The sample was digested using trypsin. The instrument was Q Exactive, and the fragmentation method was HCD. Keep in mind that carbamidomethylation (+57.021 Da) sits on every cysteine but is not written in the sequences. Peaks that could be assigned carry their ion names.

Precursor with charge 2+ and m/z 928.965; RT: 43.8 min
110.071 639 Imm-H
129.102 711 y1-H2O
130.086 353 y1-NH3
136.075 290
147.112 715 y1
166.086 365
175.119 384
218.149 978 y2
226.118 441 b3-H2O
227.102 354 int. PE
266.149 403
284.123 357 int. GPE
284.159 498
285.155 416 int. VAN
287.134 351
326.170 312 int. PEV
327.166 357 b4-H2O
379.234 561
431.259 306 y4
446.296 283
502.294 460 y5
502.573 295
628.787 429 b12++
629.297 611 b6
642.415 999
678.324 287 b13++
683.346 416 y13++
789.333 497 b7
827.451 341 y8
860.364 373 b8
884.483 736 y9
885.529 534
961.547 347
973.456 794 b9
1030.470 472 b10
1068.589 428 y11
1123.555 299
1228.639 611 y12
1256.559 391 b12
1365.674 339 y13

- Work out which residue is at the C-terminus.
  K, lysine.

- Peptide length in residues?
  The peptide is 18 residues long.

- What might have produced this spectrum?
  GSVTFHCALGPEVANVAK
Est. probability: 99%
Other possibilities: nothing close